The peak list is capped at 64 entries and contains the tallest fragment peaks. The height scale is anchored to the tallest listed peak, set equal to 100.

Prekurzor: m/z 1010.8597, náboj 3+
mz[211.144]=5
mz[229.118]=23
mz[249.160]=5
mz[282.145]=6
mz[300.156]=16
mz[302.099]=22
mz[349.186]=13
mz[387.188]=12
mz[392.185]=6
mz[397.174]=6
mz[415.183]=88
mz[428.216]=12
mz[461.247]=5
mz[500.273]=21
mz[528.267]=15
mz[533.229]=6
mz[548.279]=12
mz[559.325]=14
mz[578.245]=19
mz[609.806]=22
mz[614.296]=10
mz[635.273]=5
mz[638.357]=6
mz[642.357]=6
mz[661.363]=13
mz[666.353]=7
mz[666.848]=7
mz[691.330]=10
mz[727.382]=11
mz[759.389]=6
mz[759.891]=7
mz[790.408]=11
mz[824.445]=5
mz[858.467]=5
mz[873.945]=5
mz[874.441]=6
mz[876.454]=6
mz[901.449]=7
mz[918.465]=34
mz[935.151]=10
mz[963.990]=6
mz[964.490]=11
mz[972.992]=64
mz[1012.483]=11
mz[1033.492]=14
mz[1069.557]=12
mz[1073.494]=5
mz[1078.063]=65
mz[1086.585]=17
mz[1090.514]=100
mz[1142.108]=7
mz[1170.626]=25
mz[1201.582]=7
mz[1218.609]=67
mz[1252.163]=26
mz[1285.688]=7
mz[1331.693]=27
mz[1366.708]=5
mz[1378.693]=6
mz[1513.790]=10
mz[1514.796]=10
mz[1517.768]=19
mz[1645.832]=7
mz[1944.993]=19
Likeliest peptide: IDADIYGKPIPTTQWIKGDQELSNTAR
Assignment confidence: 0.99
Modified residues: none
Explained intensity: 88%
Bonds covered: 20 of 26
Precursor neutral mass: 3029.557 Da
Stretches of unproven order: I1-D2, P9-I10, P11-T12, N24-R27
Labelled peaks:
461.247,y4+
548.279,y5+
661.363,y6+
790.408,y7+
918.465,y8+
1033.492,y9+
1090.514,y10+
1218.609,y11+
609.806,y11++
1331.693,y12+
666.353,y12++
1517.768,y13+
759.389,y13++
1645.832,y14+
873.945,y15++
1944.993,y17+
972.992,y17++
1078.063,y19++
1142.108,y20++
1170.626,y21++
1252.163,y22++
229.118,b2+
300.156,b3+
415.183,b4+
528.267,b5+
691.330,b6+
876.454,b8+
1086.585,b10+
1513.790,b14+
1073.494,y10-NH3+
1201.582,y11-NH3+
963.990,y17-H2O++
282.145,b3-H2O+
397.174,b4-H2O+
1069.557,b10-NH3+
387.188,a4+
500.273,a5+
211.144,internal-PI
302.099,internal-DAD
349.186,internal-YGK
392.185,internal-DIY
428.216,internal-PTTQ
614.296,internal-PTTQW
727.382,internal-PTTQWI
759.891,y13++ M+1
874.441,y15++ M+1
964.490,y17-H2O++ M+1
1514.796,b14+ M+1

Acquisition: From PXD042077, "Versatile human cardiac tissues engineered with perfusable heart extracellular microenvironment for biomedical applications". Organism: Sus scrofa domesticus. Peptides were produced with trypsin as the protease. Instrument = Q Exactive HF; fragmentation = HCD.